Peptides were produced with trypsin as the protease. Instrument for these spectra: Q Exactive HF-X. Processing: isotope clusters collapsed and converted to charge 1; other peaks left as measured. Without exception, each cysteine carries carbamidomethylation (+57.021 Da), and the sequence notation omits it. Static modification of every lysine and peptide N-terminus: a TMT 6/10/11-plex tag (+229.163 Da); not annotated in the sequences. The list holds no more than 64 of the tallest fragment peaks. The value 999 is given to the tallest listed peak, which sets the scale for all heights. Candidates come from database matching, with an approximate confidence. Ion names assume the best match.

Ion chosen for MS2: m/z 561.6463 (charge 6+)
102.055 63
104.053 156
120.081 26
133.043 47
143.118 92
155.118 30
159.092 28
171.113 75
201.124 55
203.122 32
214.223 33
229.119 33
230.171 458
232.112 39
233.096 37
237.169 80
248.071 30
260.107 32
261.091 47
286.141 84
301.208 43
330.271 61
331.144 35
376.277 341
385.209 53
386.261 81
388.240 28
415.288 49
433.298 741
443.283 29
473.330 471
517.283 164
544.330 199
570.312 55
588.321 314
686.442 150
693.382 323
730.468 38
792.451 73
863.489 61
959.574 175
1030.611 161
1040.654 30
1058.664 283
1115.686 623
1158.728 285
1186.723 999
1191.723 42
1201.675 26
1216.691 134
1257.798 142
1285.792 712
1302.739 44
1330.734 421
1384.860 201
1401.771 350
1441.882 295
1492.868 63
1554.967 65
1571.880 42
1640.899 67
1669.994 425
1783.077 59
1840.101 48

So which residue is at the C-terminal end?
Lysine [K].

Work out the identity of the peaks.
  376.277 y1 +K
  433.298 y2 +G
  693.382 y4 +ME
  792.451 y5 +V
  863.489 y6 +A
  301.208 b1 +A
  388.240 b2 +S
  517.283 b3 +E
  588.321 b4 +A
  1058.664 b6 +IK
  1115.686 b7 +G
  1186.723 b8 +A
  1285.792 b9 +V
  1384.860 b10 +V
  1441.882 b11 +G
  1554.967 b12 +I
  1669.994 b13 +D
  1783.077 b14 +L
  1840.101 b15 +G
  415.288 y2-H2O
  544.330 y3-H2O
  570.312 b4-H2O
  1040.654 b6-H2O
  1158.728 a8
  1257.798 a9
  143.118 int AV-CO
  171.113 int AV
  201.124 int ID-CO
  229.119 int ID
  232.112 int CV-CO
  233.096 int ME-CO
  248.071 int SC
  260.107 int CV
  261.091 int ME
  286.141 int GID
  331.144 int CVA
  385.209 int VGID
  102.055 immonium E
  104.053 immonium M
  133.043 immonium C(cam)
  230.171 cleaved tag

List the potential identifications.
1) ASEAIKGAVVGIDLGTTNSCVAVMEGK | 99%

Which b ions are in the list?
b1, b2, b3, b4, b6, b7, b8, b9, b10, b11, b12, b13, b14 and b15.